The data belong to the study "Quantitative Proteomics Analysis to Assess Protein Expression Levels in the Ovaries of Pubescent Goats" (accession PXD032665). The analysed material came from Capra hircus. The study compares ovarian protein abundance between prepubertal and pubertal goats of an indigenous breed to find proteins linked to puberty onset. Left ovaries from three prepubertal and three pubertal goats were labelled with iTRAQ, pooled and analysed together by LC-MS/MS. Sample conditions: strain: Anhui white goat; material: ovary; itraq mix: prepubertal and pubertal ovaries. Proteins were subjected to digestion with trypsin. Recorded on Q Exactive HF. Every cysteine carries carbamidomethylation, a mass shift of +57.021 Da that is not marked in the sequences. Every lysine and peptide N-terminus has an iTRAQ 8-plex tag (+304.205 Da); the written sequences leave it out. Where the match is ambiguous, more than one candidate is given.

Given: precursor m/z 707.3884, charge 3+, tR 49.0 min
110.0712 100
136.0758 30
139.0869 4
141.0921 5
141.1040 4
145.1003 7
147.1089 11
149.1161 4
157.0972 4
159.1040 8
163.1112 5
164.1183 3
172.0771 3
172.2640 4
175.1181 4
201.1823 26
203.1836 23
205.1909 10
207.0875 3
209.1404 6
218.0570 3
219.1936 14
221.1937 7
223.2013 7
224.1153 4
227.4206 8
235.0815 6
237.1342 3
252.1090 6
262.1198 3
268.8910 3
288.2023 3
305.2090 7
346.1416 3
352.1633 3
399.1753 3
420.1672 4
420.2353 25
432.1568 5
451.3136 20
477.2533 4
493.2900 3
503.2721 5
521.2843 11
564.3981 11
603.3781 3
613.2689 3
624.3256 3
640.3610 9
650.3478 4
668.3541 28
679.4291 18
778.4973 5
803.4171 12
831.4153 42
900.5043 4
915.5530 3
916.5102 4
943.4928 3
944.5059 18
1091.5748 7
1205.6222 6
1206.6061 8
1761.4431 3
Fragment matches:
m/z 110.0712: immonium H
m/z 136.0758: immonium Y
m/z 209.1404: int(HV-CO)
m/z 224.1153: int(NH-CO)
m/z 237.1342: int(HV)
m/z 252.1090: int(NH)
m/z 262.1198: int(FN)
m/z 305.2090: cleaved tag
m/z 352.1633: int(HVD)
m/z 399.1753: int(FNH)
m/z 420.2353: b1
m/z 451.3136: y1
m/z 493.2900: a2
m/z 503.2721: b2-H2O
m/z 521.2843: b2
m/z 564.3981: y2
m/z 640.3610: a3
m/z 650.3478: b3-H2O
m/z 668.3541: b3
m/z 679.4291: y3
m/z 778.4973: y4
m/z 803.4171: a4
m/z 831.4153: b4
m/z 915.5530: y5
m/z 916.5102: a5
m/z 944.5059: b5
m/z 1091.5748: b6
m/z 1205.6222: b7
Peptide call: DTFYIFNHVDIK
ID confidence: confident
Competing matches: none close
Molecular formula: C86[13C]14H150N22[15N]2O26; Mass error: -6.1 ppm; Bonds covered: 11 of 11; Residues whose order the peaks leave open: none